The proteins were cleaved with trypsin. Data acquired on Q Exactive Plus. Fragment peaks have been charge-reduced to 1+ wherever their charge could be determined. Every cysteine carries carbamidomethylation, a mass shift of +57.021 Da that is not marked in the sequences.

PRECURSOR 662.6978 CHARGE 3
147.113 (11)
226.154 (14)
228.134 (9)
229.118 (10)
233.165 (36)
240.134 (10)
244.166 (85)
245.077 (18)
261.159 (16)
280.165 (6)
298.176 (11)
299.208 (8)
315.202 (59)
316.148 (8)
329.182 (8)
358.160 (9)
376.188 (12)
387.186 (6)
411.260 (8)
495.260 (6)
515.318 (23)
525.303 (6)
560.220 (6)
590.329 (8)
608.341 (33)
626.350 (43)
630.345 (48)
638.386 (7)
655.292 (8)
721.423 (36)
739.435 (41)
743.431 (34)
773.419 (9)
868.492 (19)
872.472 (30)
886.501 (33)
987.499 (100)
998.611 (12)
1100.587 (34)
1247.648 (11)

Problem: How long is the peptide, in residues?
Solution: A total of 18 residues.

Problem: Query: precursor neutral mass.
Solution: Result 1985.072 Da; calc: (m/z − 1.00728) × 3.

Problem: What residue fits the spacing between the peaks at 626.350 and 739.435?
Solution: Gap 113.085: leucine or isoleucine (L/I), residue mass 113.084.

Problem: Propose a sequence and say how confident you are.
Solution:
1. EKAPSIIFIDEIDSIAPK | firm

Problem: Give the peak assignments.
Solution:
  147.113 y1
  226.154 y2-H2O
  229.118 int(ID)
  233.165 int(IF-CO)
  240.134 b2-H2O
  244.166 y2
  245.077 int(DE)
  261.159 int(IF)
  298.176 y3-NH3
  315.202 y3
  316.148 int(IDS)
  329.182 b3
  358.160 int(IDE)
  376.188 int(FID)
  387.186 int(DSIA)
  411.260 y4-NH3
  495.260 b5-H2O
  515.318 y5
  608.341 b6-H2O
  626.350 b6
  630.345 y6
  721.423 b7-H2O
  739.435 b7
  743.431 y7
  868.492 b8-H2O
  872.472 y8
  886.501 b8
  987.499 y9
  1100.587 y10
  1247.648 y11

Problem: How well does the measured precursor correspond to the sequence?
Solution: m/z (calc) = 662.6980; error = -0.3 ppm.

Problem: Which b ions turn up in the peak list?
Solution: b3, b6, b7 and b8.